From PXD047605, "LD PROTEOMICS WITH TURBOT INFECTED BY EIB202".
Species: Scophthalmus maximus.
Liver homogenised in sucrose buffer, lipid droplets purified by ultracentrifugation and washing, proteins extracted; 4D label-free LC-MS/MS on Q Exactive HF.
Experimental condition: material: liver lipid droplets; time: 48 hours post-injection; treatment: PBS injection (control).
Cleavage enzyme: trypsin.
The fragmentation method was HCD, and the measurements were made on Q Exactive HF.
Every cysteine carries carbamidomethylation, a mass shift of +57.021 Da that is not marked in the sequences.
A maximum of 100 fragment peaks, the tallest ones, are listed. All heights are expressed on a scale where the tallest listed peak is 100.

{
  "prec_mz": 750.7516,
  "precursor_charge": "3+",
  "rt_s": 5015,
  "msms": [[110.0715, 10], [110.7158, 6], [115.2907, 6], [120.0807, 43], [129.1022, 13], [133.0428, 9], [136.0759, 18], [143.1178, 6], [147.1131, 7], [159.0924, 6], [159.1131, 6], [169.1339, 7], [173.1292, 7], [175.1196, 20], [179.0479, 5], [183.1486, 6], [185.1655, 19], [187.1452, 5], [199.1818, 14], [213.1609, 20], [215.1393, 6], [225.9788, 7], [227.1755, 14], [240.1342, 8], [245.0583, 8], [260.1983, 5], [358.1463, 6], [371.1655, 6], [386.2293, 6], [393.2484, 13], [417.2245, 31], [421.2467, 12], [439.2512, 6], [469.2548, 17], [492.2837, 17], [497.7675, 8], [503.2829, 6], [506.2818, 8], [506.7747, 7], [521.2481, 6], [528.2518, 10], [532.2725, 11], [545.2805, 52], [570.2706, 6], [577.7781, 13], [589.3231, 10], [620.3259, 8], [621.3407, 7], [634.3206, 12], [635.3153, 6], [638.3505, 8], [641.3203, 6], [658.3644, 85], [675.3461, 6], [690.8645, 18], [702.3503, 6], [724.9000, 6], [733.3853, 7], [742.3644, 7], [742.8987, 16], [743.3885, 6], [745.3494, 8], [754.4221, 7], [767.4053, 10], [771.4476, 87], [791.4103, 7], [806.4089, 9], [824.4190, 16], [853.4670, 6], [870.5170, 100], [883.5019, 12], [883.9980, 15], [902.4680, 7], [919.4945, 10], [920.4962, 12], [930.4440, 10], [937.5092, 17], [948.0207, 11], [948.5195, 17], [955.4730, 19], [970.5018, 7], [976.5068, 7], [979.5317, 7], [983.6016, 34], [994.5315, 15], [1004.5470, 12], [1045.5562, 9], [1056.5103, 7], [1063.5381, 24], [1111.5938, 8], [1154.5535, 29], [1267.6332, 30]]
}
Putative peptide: EPVLAQEGLGCLIVLLQNQR
Certainty: confident, 99%
Next best: none
Theoretical neutral mass: 2249.2202 Da
Intensity explained: 54%
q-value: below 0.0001
Precursor neutral mass: 2249.233 Da
Residues the ladder does not order: E1-L4, A5-Q6, N18-Q19
What each peak is: y1 (175.1196), y3 (417.2245), y4 (545.2805), y5 (658.3644), y6 (771.4476), y6²⁺ (386.2293), y7 (870.5170), y8 (983.6016), b4 (439.2512), b6 (638.3505), b7 (767.4053), b8 (824.4190), b9 (937.5092), b10 (994.5315), b11 (1154.5535), b12 (1267.6332), y4-NH3 (528.2518), y6-NH3 (754.4221), b4-H2O (421.2467), b5-H2O (492.2837), b8-H2O (806.4089), b9-H2O (919.4945), b10-H2O (976.5068), internal VL-CO (185.1655), internal LI-CO (199.1818), internal VL (213.1609), internal LI (227.1755), internal QNQ (371.1655), C(cam) immonium (133.0428), b9-H2O 13C (920.4962)